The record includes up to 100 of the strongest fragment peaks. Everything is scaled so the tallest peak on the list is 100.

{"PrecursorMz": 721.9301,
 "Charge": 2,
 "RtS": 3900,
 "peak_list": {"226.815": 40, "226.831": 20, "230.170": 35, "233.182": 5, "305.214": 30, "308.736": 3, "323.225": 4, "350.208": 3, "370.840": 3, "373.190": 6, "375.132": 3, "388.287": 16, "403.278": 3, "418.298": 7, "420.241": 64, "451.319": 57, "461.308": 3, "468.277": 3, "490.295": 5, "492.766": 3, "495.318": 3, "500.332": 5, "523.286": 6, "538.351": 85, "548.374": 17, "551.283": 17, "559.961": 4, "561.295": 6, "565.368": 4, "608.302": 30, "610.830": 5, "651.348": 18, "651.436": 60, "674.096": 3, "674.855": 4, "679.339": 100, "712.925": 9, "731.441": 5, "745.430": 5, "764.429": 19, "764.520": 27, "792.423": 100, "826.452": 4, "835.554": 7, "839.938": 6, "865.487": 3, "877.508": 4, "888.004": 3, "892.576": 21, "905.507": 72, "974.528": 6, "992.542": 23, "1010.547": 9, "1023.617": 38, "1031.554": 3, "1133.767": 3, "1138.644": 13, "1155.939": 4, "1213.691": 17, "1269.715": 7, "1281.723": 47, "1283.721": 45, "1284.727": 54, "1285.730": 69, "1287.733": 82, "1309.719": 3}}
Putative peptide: (+304.21)-DMGAIISK(+304.21) [99%]
Error: -0.2 ppm
Share of listed intensity explained: 57%
Cleavages seen: 7 of 7
Species: Bdellovibrio bacteriovorus
Measured neutral mass: 1441.846 Da
Order not shown by the fragments: none
Ions assigned: 679.339 b4 | 792.423 b5 | 538.351 y2 | 905.507 b6 | 420.241 b1 | 651.436 y3 | 451.319 y1 | 1023.617 y7 | 608.302 b3 | 305.214 intact tag | 764.520 y4 | 992.542 b7 | 892.576 y6 | 764.429 a5 | 651.348 a4 | 551.283 b2 | 712.925 parent-H2O^2+ | 835.554 y5 | 523.286 a2 | 974.528 b7-H2O | 373.190 int MGAI | 877.508 a6

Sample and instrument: The origin of the sample is Bdellovibrio bacteriovorus HD100. Recorded for this sample: strain: HD100 and K-12 MG1655; material: cell pellet; genotype: wild type; medium: Ca/HEPES buffer. Peptides were generated by digestion with trypsin. Data were collected on Orbitrap Fusion Lumos.